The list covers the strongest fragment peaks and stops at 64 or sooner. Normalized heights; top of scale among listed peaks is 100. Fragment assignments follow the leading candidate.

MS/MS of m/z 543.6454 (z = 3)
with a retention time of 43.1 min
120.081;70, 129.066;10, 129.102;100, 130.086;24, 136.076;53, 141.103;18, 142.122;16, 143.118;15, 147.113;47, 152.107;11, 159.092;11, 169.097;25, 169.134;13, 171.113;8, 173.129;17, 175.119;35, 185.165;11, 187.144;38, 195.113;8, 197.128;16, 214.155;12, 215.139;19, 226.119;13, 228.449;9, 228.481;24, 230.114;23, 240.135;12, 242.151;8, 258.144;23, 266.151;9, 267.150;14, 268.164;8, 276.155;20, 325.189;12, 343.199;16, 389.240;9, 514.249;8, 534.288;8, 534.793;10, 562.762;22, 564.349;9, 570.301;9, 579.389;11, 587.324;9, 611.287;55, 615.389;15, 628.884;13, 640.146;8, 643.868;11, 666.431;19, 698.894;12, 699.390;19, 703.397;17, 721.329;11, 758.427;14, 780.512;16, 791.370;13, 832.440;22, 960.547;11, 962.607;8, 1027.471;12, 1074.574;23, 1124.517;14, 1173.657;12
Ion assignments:
- y1 +K, 147.11
- y2 +E, 276.16
- y3 +I, 389.24
- y6 +SNL, 703.40
- y7 +E, 832.44
- y8 +K, 960.55
- y9 +N, 1074.57
- y10 +V, 1173.66
- y10++, 587.32
- y11++ +L, 643.87
- y13++ +TQ, 758.43
- b2 +LT, 215.14
- b3 +Q, 343.20
- y1-H2O, 129.10
- y1-NH3, 130.09
- y2-H2O, 258.14
- y12-H2O++, 698.89
- y12-NH3++, 699.39
- b2-H2O, 197.13
- b3-H2O, 325.19
- a2, 187.14
Ranking:
* LTQLVNKESNLIEK	high, 99%
Mods: none; Precursor mass error: -0.1 ppm; Intensity explained: 40%; Cleavages seen: 11 of 13; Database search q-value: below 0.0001; Protein's organism: Homo sapiens

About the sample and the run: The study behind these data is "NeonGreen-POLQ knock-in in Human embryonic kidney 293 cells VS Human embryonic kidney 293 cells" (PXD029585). The biological source of the sample is Homo sapiens. Pull-down of endogenously NeonGreen-tagged DNA polymerase theta (Polθ) from nuclear extracts of HEK-293T knock-in cells to identify its binding partners, compared with the same beads incubated in extracts of untagged parental HEK cells. The study addresses how Polθ repairs DNA double-strand breaks in mitosis and interacts with homologous recombination proteins; three independent experiments were analysed. Sample details: strain: HEK-293T; material: nuclear extract; extract: mNeonGreen-Trap immunoprecipitation. Digestion protease: trypsin. How were the spectra acquired? On Orbitrap Exploris 480, using HCD.